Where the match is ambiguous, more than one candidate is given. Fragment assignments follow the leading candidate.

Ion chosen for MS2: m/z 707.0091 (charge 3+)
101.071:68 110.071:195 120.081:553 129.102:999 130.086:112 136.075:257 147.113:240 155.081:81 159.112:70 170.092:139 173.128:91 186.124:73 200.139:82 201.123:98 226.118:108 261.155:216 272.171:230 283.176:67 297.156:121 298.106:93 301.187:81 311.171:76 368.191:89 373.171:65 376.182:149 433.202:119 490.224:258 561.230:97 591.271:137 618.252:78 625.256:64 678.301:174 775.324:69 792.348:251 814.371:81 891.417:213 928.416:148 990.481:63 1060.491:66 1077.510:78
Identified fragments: 147.113: y1 +K, 261.155: y3 +GG, 376.182: y4 +N(+0.98), 433.202: y5 +G, 490.224: y6 +G, 591.271: y7 +T, 678.301: y8 +S, 792.348: y9 +N, 891.417: y10 +V, 990.481: y11 +V, 1077.510: y12 +S, 201.123: b2 +LS, 373.171: b4 +GD, 561.230: b6 +GM, 618.252: b7 +G, 814.371: b9 +PV, 928.416: b10 +N, 129.102: y1-H2O, 130.086: y1-NH3, 186.124: y2-H2O, 775.324: y9-NH3, 1060.491: y12-NH3, 173.128: a2, 155.081: int(GP), 311.171: int(PVN), 368.191: int(GPVN)
Peptide call: LSGDGMGPVNISVVNSTGGN(+0.98)GGK at M+1 (confidence 90%)
Mods: deamidation on N20 | Theoretical neutral mass: 2117.0059 Da | Explained intensity: 66% | Bond coverage: 17 of 22 | Source protein: Keratin, type II cytoskeletal 7 (Krt7, Q9DCV7) | Position in protein: 397-419 | Taxon: Mus musculus | Stretches of unproven order: L1-S2, G3-D4, G5-M6, P8-V9

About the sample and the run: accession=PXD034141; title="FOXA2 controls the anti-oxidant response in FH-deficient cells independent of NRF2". The sample under study is from Mus musculus. Sample details: strain: Fh1fl/fl cell line; material: cells; genotype: wild type (Fh1 floxed); time: 48 hours culture; extract: RIME immunoprecipitation, on-bead tryptic digest. Peptides were produced with trypsin as the protease. Spectra were recorded on Q Exactive HF using HCD fragmentation.